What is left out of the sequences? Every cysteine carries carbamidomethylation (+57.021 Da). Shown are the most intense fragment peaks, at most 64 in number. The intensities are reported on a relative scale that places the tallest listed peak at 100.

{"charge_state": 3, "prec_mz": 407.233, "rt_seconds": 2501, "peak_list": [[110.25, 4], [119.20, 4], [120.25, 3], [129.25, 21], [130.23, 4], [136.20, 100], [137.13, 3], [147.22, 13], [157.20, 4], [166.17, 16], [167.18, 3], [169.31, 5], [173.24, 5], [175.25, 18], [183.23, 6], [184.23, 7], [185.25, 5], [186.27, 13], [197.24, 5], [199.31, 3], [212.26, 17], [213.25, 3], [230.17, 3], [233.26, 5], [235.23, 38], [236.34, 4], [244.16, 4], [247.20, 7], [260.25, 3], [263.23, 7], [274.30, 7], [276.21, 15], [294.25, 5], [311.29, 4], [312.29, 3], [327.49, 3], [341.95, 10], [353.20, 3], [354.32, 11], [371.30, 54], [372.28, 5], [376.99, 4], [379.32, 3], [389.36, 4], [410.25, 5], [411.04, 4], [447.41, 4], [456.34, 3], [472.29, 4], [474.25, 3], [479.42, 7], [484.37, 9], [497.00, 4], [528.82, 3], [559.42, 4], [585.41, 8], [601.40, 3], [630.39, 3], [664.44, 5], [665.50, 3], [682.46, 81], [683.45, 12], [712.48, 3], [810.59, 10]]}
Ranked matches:
1. YVM(+15.99)KPTLPVR | 99%
Modifications: oxidation on M3
Molecular formula: C56H94N14O14S
Theoretical neutral mass: 1218.6795 Da
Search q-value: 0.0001
Measured neutral mass: 1218.677 Da
Residues whose order the peaks leave open: Y1-V2
Interpreted peaks: 136.20 imm. Y, 157.20 y1-H2O, 175.25 y1, 186.27 y3^2, 235.23 a2, 263.23 b2, 274.30 y2, 341.95 y6^2, 354.32 y3-NH3, 371.30 y3, 372.28 y3+i, 410.25 b3, 479.42 y8^2, 484.37 y4, 585.41 y5, 682.46 y6, 683.45 y6+i, 810.59 y7

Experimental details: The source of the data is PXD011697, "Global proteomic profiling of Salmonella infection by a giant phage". Sample conditions: organism: Salmonella enterica serovar Typhimurium; material: cells; medium: M9CA medium with glucose. Protease: trypsin. MS/MS acquired on Orbitrap Fusion Lumos. The fragment scans are low resolution (about ±0.5 m/z).